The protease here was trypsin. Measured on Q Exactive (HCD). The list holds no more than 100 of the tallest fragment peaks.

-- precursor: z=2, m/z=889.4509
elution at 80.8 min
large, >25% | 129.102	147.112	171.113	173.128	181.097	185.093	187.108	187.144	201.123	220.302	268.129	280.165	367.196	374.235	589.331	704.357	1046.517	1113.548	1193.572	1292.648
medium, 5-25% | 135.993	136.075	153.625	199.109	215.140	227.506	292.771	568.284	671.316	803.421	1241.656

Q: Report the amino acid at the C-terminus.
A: K, that is, lysine.

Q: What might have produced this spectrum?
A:
1. SISPTVFNEVDNTGAVK [99%]

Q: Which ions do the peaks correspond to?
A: 129.102 -> y1-H2O, 147.112 -> y1, 171.113 -> AV internal, 173.128 -> a2, 181.097 -> PT-H2O internal, 185.093 -> SP internal, 199.109 -> PT internal, 201.123 -> b2, 367.196 -> b4-H2O, 374.235 -> y4, 589.331 -> y6, 704.357 -> y7, 803.421 -> y8, 1046.517 -> y10, 1193.572 -> y11, 1292.648 -> y12

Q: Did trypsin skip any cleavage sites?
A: No missed cleavages.

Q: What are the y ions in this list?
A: y1, y4, y6, y7, y8, y10, y11 and y12.

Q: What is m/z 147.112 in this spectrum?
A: m/z 147.112 is assigned as y1, that is, the last residue (K), charge 1+.